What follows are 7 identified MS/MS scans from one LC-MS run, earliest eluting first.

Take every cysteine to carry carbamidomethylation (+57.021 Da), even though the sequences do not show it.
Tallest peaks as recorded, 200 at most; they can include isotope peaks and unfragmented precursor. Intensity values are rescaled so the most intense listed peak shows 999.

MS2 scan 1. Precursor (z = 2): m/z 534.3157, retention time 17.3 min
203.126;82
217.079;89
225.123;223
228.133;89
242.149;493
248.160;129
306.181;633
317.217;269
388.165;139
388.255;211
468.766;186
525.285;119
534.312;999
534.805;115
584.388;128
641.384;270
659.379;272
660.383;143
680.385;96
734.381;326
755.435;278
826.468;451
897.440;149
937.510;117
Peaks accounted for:
- 225.123: b2-NH3
- 242.149: b2
- 317.217: y2
- 388.255: y3
- 534.312: precursor(2+)
- 584.388: y5
- 641.384: y6
- 680.385: b7
- 734.381: b8-NH3
- 755.435: y7
- 826.468: y8
- 937.510: y9-NH3
Best match: LQANGPVAK(ac)K - probable, 85%; else LQANGPVAKK(ac) - outside chance, 10%
The peaks do not settle the modification site.
Intensity explained: 64%
Taxon: Homo sapiens

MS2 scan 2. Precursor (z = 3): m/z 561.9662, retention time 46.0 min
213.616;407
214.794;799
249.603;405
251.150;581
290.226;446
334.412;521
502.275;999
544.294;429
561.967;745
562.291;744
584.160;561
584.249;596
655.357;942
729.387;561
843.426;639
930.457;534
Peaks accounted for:
- 251.150: b2
- 561.967: precursor(3+)
- 655.357: b5
- 729.387: y6
- 843.426: y8
- 930.457: y9
Best match: HIYAK(ac)VSGGPSLEQR - probable, 90%
Intensity explained: 40%
Taxon: Homo sapiens

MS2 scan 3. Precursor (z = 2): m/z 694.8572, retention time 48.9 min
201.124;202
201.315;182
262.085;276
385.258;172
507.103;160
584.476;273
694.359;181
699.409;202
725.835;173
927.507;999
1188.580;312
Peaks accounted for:
- 201.124: b2
- 262.085: internal-TC
- 385.258: y3
- 699.409: y6
- 927.507: y8
- 1188.580: y10
Best match: TVTCPMSGK(ac)PLR - probable, 90%
Intensity explained: 69%
Taxon: Homo sapiens

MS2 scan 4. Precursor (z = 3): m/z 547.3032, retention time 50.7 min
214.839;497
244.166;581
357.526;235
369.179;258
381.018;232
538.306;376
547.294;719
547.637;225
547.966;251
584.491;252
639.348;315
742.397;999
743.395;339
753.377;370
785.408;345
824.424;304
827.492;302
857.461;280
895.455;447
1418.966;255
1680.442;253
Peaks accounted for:
- 244.166: y2
- 538.306: b4
- 742.397: b6
- 743.395: b6 13C
- 785.408: y7
Best match: RPK(ac)NFGIGQDIQPK - probable, 85%; else (ac)-RPKNFGIGQDIQPK - outside chance, 5%
The peaks do not settle the modification site.
Intensity explained: 34%
Taxon: Homo sapiens

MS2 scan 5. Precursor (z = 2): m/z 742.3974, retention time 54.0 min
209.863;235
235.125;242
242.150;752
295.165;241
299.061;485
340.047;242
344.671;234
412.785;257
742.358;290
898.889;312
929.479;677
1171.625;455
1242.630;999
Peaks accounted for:
- 242.150: b2
- 929.479: y7
- 1171.625: y9
- 1242.630: y10
Best match: LQAEIDNIK(ac)NQR - probable, 90%
Intensity explained: 53%
Taxon: Homo sapiens

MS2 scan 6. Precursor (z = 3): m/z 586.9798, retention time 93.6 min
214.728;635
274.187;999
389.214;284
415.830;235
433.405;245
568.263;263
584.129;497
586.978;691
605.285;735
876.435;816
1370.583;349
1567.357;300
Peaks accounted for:
- 274.187: y2
- 389.214: y3
- 568.263: b5-H2O
- 586.978: precursor(3+)
- 605.285: y5
- 876.435: y8
Best match: ENK(ac)TAVVVGTITDDVR - probable, 85%; else (ac)-ENKTAVVVGTITDDVR - outside chance, 5%
The peaks do not settle the modification site.
Intensity explained: 63%
Taxon: Homo sapiens

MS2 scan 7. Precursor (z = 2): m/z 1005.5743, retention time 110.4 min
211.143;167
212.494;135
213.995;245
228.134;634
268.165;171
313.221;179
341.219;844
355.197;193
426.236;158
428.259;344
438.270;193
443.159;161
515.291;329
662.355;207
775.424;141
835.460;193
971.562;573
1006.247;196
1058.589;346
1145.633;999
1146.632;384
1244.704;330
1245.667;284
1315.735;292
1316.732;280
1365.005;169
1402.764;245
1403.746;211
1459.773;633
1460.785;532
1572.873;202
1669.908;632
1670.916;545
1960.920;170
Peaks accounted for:
- 211.143: internal-LP
- 228.134: b2
- 268.165: internal-GLP
- 313.221: a3
- 341.219: b3
- 355.197: internal-PLGS
- 426.236: internal-PLGSA
- 428.259: y4
- 438.270: b4
- 515.291: y5
- 662.355: y6
- 835.460: y17(2+)
- 971.562: y9
- 1058.589: y10
- 1145.633: y11
- 1146.632: y11 13C
- 1244.704: y12
- 1315.735: y13
- 1316.732: y13 13C
- 1402.764: y14
- 1459.773: y15
- 1460.785: y15 13C
- 1572.873: y16
- 1669.908: y17
- 1670.916: y17 13C
Best match: K(ac)GLPLGSAVSSPVLFSPVGR - secure, 99%
Intensity explained: 85%
Taxon: Homo sapiens

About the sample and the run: Sample source (organism): Homo sapiens. HepG2 cell lysates were digested in solution with trypsin. Peptides were enriched with pan anti-Kla or pan anti-Kac antibody beads in NETN buffer, eluted with 0.1% TFA, and analysed label-free on a Q Exactive HF. Conditions of this sample: strain: HepG2; material: cells; health: hepatoblastoma; genotype: wild type; extract: lysine acetylation peptide enrichment (pan anti-Kac). Digestion was done with trypsin. Fragmentation: HCD; instrument: Q Exactive HF.